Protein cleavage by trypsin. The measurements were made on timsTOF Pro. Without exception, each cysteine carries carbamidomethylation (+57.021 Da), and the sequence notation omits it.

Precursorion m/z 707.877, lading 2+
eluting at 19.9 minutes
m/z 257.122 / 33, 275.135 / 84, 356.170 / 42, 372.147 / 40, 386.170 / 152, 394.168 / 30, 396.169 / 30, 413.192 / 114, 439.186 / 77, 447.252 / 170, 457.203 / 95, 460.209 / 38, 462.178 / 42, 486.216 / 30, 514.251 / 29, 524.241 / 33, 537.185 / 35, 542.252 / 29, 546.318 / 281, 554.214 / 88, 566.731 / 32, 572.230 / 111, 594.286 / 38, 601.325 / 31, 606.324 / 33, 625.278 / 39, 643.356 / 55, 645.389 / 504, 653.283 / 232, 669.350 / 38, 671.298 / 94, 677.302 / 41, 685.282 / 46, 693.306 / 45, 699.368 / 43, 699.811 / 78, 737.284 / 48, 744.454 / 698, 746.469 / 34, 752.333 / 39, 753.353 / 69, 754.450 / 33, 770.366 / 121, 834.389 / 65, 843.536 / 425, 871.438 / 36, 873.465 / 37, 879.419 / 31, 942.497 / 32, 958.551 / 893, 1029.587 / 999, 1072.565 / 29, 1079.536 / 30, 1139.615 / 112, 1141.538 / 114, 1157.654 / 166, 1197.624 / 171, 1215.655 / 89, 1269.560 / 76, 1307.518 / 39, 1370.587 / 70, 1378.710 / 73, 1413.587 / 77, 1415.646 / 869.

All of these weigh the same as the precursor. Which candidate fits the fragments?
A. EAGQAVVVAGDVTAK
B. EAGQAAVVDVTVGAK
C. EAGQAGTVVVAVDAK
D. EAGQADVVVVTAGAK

Candidate D. Matching the b and y ions to the spectrum gives 7 for A, 7 for B, 7 for C and 15 for D.

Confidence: 99%
Assignments: internal-AGQ 257.12, b4 386.17, b5-H2O 439.19, y5 447.25, b5 457.20, y6 546.32, b6-H2O 554.21, b6 572.23, y14++ 643.36, y7 645.39, b7-H2O 653.28, b7 671.30, p-NH3++ 699.37, y8 744.45, b8-NH3 753.35, b8 770.37, y9 843.54, y10 958.55, y11 1029.59, y12 1157.65, b13 1197.62